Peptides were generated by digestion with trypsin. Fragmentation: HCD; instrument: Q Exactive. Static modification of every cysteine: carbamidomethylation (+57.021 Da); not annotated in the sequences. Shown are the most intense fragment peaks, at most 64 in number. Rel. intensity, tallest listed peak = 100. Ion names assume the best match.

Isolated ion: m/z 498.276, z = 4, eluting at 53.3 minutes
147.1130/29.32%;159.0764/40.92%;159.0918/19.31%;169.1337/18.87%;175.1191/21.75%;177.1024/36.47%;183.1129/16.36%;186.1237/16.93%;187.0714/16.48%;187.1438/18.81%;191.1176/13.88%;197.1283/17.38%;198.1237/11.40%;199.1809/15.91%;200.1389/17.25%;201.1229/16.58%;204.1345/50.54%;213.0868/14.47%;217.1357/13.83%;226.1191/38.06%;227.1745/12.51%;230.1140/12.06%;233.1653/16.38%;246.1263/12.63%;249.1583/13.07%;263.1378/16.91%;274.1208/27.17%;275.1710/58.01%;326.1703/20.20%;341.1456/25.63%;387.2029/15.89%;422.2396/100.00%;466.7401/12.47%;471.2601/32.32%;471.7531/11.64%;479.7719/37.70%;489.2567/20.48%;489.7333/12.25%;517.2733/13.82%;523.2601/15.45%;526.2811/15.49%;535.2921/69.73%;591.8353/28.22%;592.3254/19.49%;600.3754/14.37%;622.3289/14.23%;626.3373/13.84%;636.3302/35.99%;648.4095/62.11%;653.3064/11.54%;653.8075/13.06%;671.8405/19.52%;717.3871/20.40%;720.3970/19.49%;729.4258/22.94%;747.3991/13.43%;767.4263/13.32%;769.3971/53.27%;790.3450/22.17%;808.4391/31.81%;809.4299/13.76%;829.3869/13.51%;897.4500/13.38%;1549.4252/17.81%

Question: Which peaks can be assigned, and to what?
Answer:
- 147.1130: y1
- 186.1237: y2-18
- 204.1345: y2
- 275.1710: y3
- 326.1703: internal PVE
- 341.1456: internal PDQ
- 422.2396: y4
- 471.2601: b8^2
- 526.2811: b9-18^2
- 535.2921: b9^2
- 591.8353: b10^2
- 622.3289: y11-18^2
- 648.4095: y6
- 671.8405: b11^2
- 729.4258: b6
- 808.4391: y7

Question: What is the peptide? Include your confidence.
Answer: KKFPVEPDQLCLIFAGK, high, 99%

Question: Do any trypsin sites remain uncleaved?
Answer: 2 skipped, after K1 and K2.

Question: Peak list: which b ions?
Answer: b6, b8, b9, b10 and b11.

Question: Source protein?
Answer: Ubiquilin-like protein (PSYICH_LOCUS4420, A0A9P0GA81), residues 61 to 77.

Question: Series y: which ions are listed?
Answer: y1, y2, y3, y4, y6 and y7.